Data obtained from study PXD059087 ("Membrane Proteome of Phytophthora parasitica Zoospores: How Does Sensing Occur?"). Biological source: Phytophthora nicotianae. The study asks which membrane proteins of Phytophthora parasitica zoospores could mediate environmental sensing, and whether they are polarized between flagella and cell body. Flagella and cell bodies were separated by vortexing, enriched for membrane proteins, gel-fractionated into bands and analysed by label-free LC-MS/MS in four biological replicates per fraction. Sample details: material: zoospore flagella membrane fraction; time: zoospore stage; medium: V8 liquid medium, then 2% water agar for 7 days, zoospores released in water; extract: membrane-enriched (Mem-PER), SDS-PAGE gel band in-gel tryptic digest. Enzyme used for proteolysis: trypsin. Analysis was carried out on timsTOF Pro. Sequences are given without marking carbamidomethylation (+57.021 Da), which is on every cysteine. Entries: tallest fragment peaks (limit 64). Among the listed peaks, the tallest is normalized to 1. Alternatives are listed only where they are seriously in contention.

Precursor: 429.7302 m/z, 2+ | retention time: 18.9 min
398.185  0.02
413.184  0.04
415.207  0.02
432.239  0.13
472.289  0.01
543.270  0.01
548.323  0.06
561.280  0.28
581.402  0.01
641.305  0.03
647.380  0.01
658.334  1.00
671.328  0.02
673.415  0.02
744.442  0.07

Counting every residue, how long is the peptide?
Residues: 7.

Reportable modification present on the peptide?
No reportable modification.

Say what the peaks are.
- int(PEW), 413.184
- y3-NH3+, 415.207
- y3+, 432.239
- y4-H2O+, 543.270
- y4+, 561.280
- y5-NH3+, 641.305
- y5+, 658.334

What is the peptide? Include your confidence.
SLPEWAR
Confidence in the match: very high, 98%
Runners-up: -

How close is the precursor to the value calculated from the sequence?
The m/z calculates to 429.7271, so the error is +7.3 ppm.